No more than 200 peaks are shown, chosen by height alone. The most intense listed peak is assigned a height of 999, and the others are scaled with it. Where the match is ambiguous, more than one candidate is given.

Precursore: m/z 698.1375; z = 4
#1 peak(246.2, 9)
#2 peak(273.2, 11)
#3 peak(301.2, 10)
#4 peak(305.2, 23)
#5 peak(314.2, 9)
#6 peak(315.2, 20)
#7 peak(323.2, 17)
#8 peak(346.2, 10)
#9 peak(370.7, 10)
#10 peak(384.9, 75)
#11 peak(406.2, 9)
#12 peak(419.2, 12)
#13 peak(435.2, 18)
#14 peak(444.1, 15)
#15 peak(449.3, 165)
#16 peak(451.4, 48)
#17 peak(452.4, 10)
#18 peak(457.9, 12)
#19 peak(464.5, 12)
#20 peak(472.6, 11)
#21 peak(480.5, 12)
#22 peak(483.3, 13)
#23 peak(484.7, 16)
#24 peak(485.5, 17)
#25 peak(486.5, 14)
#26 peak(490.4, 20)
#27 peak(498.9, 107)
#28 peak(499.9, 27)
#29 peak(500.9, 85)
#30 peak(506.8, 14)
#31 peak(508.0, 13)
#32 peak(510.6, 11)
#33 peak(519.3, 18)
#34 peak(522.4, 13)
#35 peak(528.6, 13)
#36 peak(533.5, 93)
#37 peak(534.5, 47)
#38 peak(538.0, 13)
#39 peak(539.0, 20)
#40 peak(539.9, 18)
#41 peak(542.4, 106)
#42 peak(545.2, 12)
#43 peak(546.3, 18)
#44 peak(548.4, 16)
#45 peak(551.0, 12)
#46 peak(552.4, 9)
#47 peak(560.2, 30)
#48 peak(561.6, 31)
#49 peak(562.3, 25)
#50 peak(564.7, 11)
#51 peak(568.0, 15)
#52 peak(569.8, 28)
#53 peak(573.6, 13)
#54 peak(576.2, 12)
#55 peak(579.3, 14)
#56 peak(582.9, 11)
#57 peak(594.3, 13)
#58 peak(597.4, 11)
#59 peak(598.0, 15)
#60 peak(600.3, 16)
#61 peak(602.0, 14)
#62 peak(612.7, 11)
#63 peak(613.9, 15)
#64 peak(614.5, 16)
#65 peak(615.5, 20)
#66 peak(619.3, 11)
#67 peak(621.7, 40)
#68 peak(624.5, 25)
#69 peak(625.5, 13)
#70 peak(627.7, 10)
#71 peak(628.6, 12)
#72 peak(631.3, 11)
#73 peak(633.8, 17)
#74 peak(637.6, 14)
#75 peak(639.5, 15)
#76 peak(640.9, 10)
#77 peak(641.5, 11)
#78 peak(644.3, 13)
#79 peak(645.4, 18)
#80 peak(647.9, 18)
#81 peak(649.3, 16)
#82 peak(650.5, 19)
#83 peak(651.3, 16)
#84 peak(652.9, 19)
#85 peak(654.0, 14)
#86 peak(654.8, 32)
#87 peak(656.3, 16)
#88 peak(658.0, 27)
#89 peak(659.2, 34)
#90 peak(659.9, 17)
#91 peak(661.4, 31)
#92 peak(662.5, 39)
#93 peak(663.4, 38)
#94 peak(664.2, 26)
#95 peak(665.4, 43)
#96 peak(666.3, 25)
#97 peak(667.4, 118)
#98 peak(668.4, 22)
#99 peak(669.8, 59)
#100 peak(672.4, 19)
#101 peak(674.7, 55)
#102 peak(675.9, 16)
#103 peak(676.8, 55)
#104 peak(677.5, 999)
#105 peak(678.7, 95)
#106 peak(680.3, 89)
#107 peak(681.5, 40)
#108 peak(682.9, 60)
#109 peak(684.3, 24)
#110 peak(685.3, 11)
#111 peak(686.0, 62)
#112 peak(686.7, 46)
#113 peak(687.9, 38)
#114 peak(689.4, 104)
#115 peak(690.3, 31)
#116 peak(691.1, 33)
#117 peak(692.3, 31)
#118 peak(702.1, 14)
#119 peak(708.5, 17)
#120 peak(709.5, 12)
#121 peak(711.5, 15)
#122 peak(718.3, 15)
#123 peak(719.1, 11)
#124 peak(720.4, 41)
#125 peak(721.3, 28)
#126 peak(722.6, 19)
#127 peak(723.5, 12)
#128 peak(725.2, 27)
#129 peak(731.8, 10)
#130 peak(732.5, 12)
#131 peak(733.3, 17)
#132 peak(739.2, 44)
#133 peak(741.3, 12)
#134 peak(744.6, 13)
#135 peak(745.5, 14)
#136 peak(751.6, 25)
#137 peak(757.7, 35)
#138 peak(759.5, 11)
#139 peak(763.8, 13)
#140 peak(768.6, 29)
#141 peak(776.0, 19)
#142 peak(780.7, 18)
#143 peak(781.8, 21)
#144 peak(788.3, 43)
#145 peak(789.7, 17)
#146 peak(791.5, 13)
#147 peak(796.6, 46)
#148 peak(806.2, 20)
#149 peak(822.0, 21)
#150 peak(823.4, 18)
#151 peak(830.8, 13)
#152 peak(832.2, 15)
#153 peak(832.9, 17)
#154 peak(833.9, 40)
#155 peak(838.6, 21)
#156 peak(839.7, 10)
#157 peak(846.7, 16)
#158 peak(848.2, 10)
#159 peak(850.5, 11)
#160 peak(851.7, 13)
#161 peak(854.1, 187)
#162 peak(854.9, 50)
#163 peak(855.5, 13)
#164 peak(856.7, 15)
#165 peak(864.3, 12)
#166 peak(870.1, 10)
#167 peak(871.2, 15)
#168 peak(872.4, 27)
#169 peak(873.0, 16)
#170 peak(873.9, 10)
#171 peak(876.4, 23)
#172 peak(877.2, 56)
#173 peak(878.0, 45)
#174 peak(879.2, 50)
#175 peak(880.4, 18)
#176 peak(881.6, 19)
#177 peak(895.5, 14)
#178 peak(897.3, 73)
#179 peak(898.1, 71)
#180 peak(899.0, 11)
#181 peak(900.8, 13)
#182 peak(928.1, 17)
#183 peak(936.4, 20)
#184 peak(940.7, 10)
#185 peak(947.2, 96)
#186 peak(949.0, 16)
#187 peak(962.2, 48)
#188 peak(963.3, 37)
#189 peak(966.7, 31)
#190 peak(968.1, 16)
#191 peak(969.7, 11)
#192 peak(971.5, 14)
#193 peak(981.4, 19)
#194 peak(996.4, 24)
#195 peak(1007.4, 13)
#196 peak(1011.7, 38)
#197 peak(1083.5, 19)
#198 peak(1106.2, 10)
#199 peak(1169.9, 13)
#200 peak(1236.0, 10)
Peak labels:
451.4 → y1 +K[TMTpro]
854.1 → y9^2+
947.2 → y11^2+ +VS
1011.7 → y12^2+ +E
449.3 → b5^2+
498.9 → b6^2+ +V
542.4 → b7^2+ +S
562.3 → y2-H2O
533.5 → b7-H2O^2+
452.4 → y1 13C
Proposed peptide: [TMTpro]-TQPHEVSPEQPK[TMTpro]DQEK[TMTpro], 99%
Modifications: a TMTpro tag on the N-terminus, a TMTpro tag on K12 and a TMTpro tag on K16
Chemical formula: C103[13C]21H200N26[15N]6O39
Error: +1.1 ppm
Bonds covered: 5 of 15
Precursor neutral mass: 2788.521 Da

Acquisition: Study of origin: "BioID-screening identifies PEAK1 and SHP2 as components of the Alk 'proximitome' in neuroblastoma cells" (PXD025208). Organism of origin: Homo sapiens. Experimental condition: strain: neuroblastoma cell line expressing inducible ALK-BirA*; material: cells; extract: streptavidin pull-down of biotinylated proteins. Protease: trypsin. Measured on Orbitrap Fusion Lumos (CID). MS2 resolution: low (0.5 m/z tolerance).